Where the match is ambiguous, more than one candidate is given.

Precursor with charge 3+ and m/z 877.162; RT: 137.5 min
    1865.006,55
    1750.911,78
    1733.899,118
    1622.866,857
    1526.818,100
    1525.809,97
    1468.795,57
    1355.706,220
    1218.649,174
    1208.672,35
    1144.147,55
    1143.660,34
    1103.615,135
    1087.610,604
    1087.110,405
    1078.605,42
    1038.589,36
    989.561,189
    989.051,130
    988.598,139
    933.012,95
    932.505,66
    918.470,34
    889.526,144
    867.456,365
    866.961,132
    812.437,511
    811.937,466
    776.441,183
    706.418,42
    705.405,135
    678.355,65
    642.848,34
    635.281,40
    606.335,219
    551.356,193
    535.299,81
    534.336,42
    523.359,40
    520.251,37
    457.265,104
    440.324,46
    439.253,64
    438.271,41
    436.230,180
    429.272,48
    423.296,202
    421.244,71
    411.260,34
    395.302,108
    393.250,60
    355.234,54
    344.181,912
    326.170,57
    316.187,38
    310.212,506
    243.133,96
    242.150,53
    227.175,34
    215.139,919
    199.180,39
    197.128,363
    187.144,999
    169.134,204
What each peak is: y4 (436.230); y5 (535.299); y6 (606.335); y7 (705.405); y8 (776.441); y9 (889.526); y10 (988.598); y11 (1103.615); y12 (1218.649); y13 (1355.706); y13 2+ (678.355); y14 (1468.795); y15 (1525.809); y16 (1622.866); y16 2+ (811.937); y17 (1750.911); y18 2+ (932.505); y19 2+ (989.051); y20 2+ (1038.589); y21 2+ (1087.110); y22 2+ (1143.660); b2 (215.139); b3 (344.181); b4 (457.265); b13 2+ (706.418); y17-NH3 (1733.899); y17-H2O 2+ (866.961); y17-NH3 2+ (867.456); y21-NH3 2+ (1078.605); b2-H2O (197.128); b3-H2O (326.170); b4-H2O (439.253); b15-H2O 2+ (812.437); a2 (187.144); a3 (316.187); a4 (429.272); internal-LI-CO (199.180); internal-LI (227.175); internal-IQ (242.150); internal-LE (243.133); internal-LPV (310.212); internal-LIQ (355.234); internal-LPVL (423.296); internal-PGLHD (520.251); internal-PVLIQ (551.356); internal-PGLHDD (635.281); y18 2+ iso1 (933.012); y19 2+ iso1 (989.561); y21 2+ iso1 (1087.610); y15 iso1 (1526.818)
Plausible peptides: {"TLELPVLIQPGLHDDVLAVAVGFGR": "99%"}
PTMs: none
Theoretical neutral mass: 2628.4639 Da
Explained intensity: 93%
Cleavages seen: 20 of 24
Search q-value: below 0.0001
Source protein: Molybdopterin oxidoreductase (B9G79_10835, A0A1Z3N9A3)
Residues: 680-704
Residues whose order the peaks leave open: T1-L2, G22-R25

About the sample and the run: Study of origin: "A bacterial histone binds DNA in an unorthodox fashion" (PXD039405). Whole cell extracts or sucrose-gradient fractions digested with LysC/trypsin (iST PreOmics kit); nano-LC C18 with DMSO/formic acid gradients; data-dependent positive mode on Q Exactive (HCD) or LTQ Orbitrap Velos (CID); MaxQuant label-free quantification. Sample details: organism: Bdellovibrio bacteriovorus; material: cells; extract: whole cell extract; method: Q Exactive, HCD, 120 min gradient. Enzyme: trypsin. Acquired with HCD fragmentation.